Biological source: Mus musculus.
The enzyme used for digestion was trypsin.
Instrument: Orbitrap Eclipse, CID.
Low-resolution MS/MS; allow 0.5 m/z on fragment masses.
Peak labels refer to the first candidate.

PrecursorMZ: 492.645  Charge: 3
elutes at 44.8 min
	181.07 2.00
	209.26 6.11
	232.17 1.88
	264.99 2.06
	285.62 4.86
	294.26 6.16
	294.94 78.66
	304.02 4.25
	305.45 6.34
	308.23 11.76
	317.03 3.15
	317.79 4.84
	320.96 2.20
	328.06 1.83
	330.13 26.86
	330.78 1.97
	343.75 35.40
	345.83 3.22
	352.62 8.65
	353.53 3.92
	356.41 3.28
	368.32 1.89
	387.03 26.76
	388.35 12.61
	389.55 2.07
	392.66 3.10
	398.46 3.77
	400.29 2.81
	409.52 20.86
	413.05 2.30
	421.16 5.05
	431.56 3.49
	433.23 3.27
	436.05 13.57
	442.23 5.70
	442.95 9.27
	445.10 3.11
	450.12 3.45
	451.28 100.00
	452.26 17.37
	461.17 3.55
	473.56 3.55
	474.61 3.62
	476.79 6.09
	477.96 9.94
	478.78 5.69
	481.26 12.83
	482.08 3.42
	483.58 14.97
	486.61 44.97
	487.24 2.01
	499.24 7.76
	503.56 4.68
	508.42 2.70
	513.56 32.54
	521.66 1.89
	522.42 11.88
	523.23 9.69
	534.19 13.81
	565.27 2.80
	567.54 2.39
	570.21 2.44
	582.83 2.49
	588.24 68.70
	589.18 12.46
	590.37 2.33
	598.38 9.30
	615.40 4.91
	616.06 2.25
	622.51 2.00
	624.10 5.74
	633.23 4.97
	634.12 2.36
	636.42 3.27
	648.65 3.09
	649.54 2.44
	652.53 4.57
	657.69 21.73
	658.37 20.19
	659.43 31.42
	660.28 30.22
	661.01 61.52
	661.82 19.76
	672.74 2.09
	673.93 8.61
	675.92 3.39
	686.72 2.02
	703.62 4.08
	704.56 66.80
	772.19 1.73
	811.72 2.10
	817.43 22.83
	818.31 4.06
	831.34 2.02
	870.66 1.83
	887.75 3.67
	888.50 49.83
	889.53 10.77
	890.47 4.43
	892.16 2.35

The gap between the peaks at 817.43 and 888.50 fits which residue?
Observed 71.07, residue mass 71.04, matched to alanine (A).

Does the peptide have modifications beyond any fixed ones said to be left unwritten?
Yes, list a TMTpro tag on the N-terminus and a TMTpro tag on K9.

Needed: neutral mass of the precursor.
Neutral mass = 3 × (m/z − 1.00728) = 1474.913 Da.

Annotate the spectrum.
294.94: y2 2+, 308.23: b4-H2O 2+, 330.13: y3 2+, 343.75: b5-H2O 2+, 352.62: b5 2+, 387.03: y4 2+, 409.52: b6 2+, 451.28: y1, 452.26: y1 M+1, 461.17: b2, 486.61: precursor-H2O 3+, 513.56: b8 2+, 588.24: y2, 589.18: y2 M+1, 659.43: y3, 817.43: b6, 818.31: b6 M+1, 888.50: b7, 889.53: b7 M+1

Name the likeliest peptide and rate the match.
* (+304.21)-GVATALAHK(+304.21) [98%]

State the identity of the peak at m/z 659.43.
Ion: y3. m/z: 659.43. Corresponds to the last 3 residues (AHK), charge 1+.

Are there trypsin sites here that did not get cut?
There are none.

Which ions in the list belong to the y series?
y1, y2, y3 and y4.